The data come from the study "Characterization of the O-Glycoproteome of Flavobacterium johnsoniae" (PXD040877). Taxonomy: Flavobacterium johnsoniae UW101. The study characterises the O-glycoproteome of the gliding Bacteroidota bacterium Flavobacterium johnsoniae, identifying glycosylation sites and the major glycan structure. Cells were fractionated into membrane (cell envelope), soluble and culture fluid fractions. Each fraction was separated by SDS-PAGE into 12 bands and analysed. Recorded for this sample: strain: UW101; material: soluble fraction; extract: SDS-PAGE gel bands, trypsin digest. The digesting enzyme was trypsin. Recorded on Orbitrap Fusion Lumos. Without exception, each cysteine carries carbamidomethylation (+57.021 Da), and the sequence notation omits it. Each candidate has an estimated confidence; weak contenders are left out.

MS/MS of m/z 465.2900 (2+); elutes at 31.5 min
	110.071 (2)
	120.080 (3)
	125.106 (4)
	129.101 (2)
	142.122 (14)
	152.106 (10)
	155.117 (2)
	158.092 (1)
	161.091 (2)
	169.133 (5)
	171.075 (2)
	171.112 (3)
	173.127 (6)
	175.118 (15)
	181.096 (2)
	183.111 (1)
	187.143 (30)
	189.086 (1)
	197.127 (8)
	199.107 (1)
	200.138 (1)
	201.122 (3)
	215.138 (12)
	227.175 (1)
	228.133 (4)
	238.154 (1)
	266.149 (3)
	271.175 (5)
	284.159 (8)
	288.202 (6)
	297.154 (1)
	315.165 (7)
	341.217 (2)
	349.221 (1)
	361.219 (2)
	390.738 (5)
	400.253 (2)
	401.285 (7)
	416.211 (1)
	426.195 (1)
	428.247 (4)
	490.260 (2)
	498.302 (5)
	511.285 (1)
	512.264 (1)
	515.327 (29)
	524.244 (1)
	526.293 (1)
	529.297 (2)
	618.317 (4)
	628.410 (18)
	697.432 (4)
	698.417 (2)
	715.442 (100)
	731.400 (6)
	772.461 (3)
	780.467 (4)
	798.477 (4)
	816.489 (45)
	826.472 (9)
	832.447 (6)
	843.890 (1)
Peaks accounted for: [(175.118, "y1 +R"), (288.202, "y2 +I"), (401.285, "y3 +I"), (515.327, "y4 +N"), (628.410, "y5 +L"), (715.442, "y6 +S"), (816.489, "y7 +T"), (215.138, "b2 +LT"), (529.297, "b5 +SLN"), (158.092, "y1-NH3"), (271.175, "y2-NH3"), (498.302, "y4-NH3"), (697.432, "y6-H2O"), (698.417, "y6-NH3"), (349.221, "y6-H2O++"), (798.477, "y7-H2O"), (197.127, "b2-H2O"), (284.159, "b3-H2O"), (511.285, "b5-H2O"), (512.264, "b5-NH3"), (187.143, "a2"), (161.091, "int TS-CO"), (171.075, "int TS-H2O"), (173.127, "int SL-CO"), (183.111, "int SL-H2O"), (189.086, "int TS"), (200.138, "int LN-CO"), (201.122, "int SL"), (227.175, "int II"), (228.133, "int LN"), (297.154, "int SLN-H2O"), (315.165, "int SLN"), (341.217, "int LNI"), (416.211, "int TSLN"), (428.247, "int SLNI")]
ID: LTSLNIIR, 99%
Calculated mass: 928.5706 Da
Mass error: -5.5 ppm
Bonds covered: 7 of 7
From protein: Uridine phosphorylase (Fjoh_2837, A5FG12)
Stretches of unproven order: none